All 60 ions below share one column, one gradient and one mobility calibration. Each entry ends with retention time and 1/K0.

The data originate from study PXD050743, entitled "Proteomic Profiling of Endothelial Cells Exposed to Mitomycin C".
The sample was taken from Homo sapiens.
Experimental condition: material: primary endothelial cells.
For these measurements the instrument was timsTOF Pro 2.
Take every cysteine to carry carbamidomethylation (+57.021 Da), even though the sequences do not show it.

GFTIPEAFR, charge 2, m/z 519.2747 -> 1/K0 0.828, RT 42.0 min
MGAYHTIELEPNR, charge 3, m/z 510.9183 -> 1/K0 0.782, RT 22.3 min
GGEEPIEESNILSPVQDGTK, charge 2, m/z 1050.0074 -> 1/K0 1.193, RT 36.4 min
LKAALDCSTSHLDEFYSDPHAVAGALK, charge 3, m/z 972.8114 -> 1/K0 1.174, RT 37.5 min
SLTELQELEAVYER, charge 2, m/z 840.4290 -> 1/K0 1.074, RT 50.6 min
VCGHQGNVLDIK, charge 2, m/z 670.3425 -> 1/K0 0.987, RT 16.4 min
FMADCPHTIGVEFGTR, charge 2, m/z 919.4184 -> 1/K0 1.132, RT 33.7 min
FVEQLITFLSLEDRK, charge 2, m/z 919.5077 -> 1/K0 1.196, RT 60.2 min
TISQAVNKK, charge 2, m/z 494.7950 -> 1/K0 0.873, RT 6.3 min
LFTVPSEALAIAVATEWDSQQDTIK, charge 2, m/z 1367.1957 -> 1/K0 1.455, RT 62.6 min
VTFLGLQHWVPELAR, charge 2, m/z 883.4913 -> 1/K0 1.207, RT 56.5 min
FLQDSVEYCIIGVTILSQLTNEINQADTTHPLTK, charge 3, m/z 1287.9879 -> 1/K0 1.190, RT 64.0 min
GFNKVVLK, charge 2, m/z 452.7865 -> 1/K0 0.819, RT 17.6 min
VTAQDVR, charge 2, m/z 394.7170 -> 1/K0 0.733, RT 7.1 min
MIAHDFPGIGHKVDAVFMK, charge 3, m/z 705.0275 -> 1/K0 0.918, RT 37.6 min
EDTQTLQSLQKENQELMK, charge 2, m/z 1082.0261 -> 1/K0 1.211, RT 28.9 min
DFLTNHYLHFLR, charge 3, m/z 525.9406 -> 1/K0 0.848, RT 46.9 min
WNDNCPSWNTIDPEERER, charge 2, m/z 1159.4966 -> 1/K0 1.223, RT 30.1 min
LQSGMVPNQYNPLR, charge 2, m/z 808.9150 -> 1/K0 1.050, RT 33.5 min
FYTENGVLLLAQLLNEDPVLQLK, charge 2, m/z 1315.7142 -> 1/K0 1.384, RT 64.2 min
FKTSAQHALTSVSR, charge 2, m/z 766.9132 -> 1/K0 1.047, RT 11.9 min
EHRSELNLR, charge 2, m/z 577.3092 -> 1/K0 0.918, RT 8.7 min
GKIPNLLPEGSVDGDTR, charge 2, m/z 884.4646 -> 1/K0 1.100, RT 32.3 min
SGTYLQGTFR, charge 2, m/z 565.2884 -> 1/K0 0.876, RT 21.7 min
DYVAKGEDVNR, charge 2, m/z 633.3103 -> 1/K0 0.946, RT 8.5 min
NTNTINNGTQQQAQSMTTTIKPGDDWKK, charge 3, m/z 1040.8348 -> 1/K0 1.086, RT 22.4 min
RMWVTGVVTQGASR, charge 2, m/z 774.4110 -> 1/K0 1.092, RT 26.5 min
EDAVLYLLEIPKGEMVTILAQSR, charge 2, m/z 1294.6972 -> 1/K0 1.402, RT 62.4 min
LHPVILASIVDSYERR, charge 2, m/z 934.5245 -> 1/K0 1.248, RT 45.8 min
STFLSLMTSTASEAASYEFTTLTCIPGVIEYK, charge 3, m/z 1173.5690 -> 1/K0 1.195, RT 64.1 min
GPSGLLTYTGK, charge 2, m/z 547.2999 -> 1/K0 0.876, RT 24.3 min
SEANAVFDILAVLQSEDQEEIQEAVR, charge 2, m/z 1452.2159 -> 1/K0 1.425, RT 63.4 min
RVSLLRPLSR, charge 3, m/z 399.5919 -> 1/K0 0.762, RT 20.0 min
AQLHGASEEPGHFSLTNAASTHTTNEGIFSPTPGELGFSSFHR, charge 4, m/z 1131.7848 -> 1/K0 1.182, RT 45.1 min
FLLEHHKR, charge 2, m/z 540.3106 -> 1/K0 0.904, RT 8.1 min
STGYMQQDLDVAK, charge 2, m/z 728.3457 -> 1/K0 1.022, RT 22.2 min
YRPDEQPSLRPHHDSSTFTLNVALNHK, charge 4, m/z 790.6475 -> 1/K0 1.041, RT 25.7 min
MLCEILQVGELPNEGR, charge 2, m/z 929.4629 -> 1/K0 1.139, RT 49.9 min
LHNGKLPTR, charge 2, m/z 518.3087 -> 1/K0 0.882, RT 6.7 min
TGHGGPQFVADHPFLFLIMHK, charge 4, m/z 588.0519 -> 1/K0 0.869, RT 52.9 min
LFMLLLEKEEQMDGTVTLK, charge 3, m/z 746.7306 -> 1/K0 1.012, RT 55.9 min
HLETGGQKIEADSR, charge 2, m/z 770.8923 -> 1/K0 1.072, RT 7.9 min
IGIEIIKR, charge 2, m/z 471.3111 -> 1/K0 0.832, RT 24.8 min
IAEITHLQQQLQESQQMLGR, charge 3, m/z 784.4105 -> 1/K0 1.015, RT 45.1 min
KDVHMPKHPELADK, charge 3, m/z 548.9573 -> 1/K0 0.839, RT 9.6 min
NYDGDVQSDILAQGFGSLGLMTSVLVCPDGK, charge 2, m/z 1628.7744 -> 1/K0 1.516, RT 63.4 min
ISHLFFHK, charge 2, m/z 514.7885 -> 1/K0 0.856, RT 17.0 min
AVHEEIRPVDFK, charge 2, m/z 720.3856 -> 1/K0 1.002, RT 18.1 min
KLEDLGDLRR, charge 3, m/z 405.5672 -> 1/K0 0.746, RT 16.2 min
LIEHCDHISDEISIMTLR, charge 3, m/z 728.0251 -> 1/K0 0.944, RT 40.5 min
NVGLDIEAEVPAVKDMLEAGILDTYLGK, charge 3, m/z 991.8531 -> 1/K0 1.193, RT 62.9 min
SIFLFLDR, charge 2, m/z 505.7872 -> 1/K0 0.855, RT 55.7 min
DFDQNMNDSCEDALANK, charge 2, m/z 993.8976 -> 1/K0 1.145, RT 22.0 min
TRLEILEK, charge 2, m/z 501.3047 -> 1/K0 0.851, RT 19.1 min
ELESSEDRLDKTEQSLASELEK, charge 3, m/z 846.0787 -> 1/K0 0.982, RT 37.3 min
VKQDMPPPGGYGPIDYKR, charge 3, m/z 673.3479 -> 1/K0 0.898, RT 20.5 min
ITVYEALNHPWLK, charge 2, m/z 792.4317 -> 1/K0 1.079, RT 47.4 min
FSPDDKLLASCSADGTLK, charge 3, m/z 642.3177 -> 1/K0 0.846, RT 29.5 min
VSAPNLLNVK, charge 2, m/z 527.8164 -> 1/K0 0.865, RT 31.8 min
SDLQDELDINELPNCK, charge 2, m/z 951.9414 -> 1/K0 1.129, RT 39.2 min